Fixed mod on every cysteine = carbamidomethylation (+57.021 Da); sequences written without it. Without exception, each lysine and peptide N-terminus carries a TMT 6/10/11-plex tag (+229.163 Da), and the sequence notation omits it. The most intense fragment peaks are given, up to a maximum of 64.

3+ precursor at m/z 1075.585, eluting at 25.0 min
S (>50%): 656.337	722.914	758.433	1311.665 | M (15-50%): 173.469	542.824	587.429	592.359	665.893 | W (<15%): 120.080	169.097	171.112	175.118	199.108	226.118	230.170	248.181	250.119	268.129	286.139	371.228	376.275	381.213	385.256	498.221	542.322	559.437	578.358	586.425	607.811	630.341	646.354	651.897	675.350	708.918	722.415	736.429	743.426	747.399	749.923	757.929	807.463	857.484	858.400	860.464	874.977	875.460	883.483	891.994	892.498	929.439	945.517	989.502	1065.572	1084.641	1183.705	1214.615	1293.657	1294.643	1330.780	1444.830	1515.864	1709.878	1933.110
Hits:
- KPPSTDVFNAPTSIPPQNQTSSSPLR [high]
PTMs: only the fixed ones
Elemental formula: C136[13C]8H232N36[15N]2O45
Matched intensity: 80%
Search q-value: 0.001
Protein: Uncharacterized protein (CTHT_0035800, G0S715)
Protein positions: 20-45
Precursor neutral mass: 3223.733 Da
Residues the ladder does not order: P2-D6, P11-T12, S13-I14, P16-Q17, P24-L25
Interpreted peaks: y1 175.118; y3 385.256; y6 646.354; y7 747.399; y8 875.460; y9 989.502; y11 1214.615; y11++ 607.811; y12 1311.665; y12++ 656.337; y16 1709.878; b1 587.429; b6 1084.641; b6++ 542.824; b7 1183.705; b7++ 592.359; b8 1330.780; b8++ 665.893; b9 1444.830; b9++ 722.914; b10 1515.864; b10++ 758.433; b12++ 857.484; y12-H2O 1293.657; y12-NH3 1294.643; b10-NH3++ 749.923; b13-H2O++ 891.994; a1 559.437; internal-AP 169.097; internal-PT-CO 171.112; internal-PT 199.108; internal-PQ 226.118; internal-PST-H2O 268.129; internal-PST 286.139; internal-PPSTD 498.221; imm. F 120.080; cleaved tag 230.170; b13-H2O++ iso1 892.498

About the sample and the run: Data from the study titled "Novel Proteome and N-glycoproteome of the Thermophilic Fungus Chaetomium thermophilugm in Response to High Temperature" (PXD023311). Biological source: Thermochaetoides thermophila. Recorded for this sample: strain: CGMCC 3.17990; material: mycelium; medium: CCM medium; time: 3 days growth; temperature: 30, 50 and 55 °C mixed in one TMT set; fraction: 1. Digest: trypsin. Acquisition details: instrument Q Exactive Plus, fragmentation HCD.